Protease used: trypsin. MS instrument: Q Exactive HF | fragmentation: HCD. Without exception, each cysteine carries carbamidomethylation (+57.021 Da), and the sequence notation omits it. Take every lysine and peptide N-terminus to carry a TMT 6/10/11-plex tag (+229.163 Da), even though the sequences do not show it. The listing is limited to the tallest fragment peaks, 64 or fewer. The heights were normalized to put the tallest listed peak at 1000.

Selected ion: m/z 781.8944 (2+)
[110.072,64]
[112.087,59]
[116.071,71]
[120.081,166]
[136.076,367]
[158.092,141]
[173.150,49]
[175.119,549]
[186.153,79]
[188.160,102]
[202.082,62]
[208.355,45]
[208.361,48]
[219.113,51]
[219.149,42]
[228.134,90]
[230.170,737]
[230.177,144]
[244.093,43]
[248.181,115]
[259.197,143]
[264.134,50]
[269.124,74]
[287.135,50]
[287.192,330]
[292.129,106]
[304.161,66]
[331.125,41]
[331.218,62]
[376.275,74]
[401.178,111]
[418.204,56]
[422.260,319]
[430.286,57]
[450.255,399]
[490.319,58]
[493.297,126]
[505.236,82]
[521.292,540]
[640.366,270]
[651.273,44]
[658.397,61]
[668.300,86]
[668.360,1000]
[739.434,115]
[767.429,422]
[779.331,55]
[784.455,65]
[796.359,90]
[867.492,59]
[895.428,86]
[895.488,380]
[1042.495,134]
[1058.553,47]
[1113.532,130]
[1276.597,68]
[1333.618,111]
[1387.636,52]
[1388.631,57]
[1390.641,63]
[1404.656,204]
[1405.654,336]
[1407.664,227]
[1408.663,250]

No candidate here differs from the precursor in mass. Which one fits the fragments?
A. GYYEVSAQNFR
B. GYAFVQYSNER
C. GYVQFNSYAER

GYAFVQYSNER (B). Matched ions (b and y): 5 for A, 17 for B and 6 for C.

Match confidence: confident
What each peak is: 112.087 (R-NH3 immonium) | 120.081 (F immonium) | 136.076 (Y immonium) | 158.092 (y1-NH3) | 175.119 (y1) | 202.082 (int. SN) | 219.113 (int. AF) | 228.134 (int. VQ) | 230.170 (cleaved tag) | 244.093 (int. NE) | 259.197 (a1) | 264.134 (int. QY-CO) | 287.135 (y2-NH3) | 287.192 (b1) | 292.129 (int. QY) | 304.161 (y2) | 331.125 (int. SNE) | 401.178 (y3-NH3) | 418.204 (y3) | 422.260 (a2) | 450.255 (b2) | 493.297 (a3) | 505.236 (y4) | 521.292 (b3) | 640.366 (a4) | 651.273 (y5-NH3) | 668.300 (y5) | 668.360 (b4) | 739.434 (a5) | 767.429 (b5) | 779.331 (y6-NH3) | 796.359 (y6) | 867.492 (a6) | 895.428 (y7) | 895.488 (b6) | 1042.495 (y8) | 1058.553 (b7) | 1113.532 (y9) | 1276.597 (y10)